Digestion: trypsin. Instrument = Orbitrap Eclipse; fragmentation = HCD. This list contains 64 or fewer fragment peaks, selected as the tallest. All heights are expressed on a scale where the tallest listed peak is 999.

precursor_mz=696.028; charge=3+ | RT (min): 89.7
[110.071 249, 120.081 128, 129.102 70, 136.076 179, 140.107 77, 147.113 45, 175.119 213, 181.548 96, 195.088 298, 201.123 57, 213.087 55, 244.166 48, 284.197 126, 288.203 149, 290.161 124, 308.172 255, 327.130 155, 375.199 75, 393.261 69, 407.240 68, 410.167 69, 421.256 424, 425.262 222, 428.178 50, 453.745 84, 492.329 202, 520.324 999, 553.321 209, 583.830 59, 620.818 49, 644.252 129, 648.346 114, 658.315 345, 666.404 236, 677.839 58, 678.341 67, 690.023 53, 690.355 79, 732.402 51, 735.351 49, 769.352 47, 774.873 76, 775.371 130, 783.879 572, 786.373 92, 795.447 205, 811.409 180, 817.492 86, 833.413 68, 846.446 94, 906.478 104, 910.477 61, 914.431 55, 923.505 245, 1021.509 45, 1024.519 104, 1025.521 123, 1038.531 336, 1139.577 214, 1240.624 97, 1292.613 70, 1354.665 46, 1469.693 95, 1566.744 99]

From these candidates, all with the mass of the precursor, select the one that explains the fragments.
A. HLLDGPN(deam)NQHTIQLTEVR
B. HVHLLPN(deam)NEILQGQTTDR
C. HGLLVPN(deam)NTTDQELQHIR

Choose C, HGLLVPN(deam)NTTDQELQHIR. How many b and y ions does each candidate match? 3 for A, 1 for B and 24 for C.

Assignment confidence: high
Ion assignments: 175.119 y1, 288.203 y2, 425.262 y3, 553.321 y4, 666.404 y5, 795.447 y6, 923.505 y7, 1038.531 y8, 1139.577 y9, 1240.624 y10, 620.818 y10++, 1354.665 y11, 677.839 y11++, 1469.693 y12, 735.351 y12++, 1566.744 y13, 783.879 y13++, 833.413 y14++, 195.088 b2, 308.172 b3, 421.256 b4, 520.324 b5, 732.402 b7, 846.446 b8, 906.478 y7-NH3, 453.745 y7-NH3++, 1021.509 y8-NH3, 774.873 y13-H2O++, 775.371 y13-NH3++, 290.161 b3-H2O, 393.261 a4, 492.329 a5, 690.023 precursor-H2O+++, 690.355 precursor-NH3+++, 213.087 PN(deam) internal, 284.197 GLL internal, 327.130 PN(deam)N internal, 428.178 PN(deam)NT internal, 644.252 PN(deam)NTTD internal, 110.071 imm H, 678.341 y11++ iso1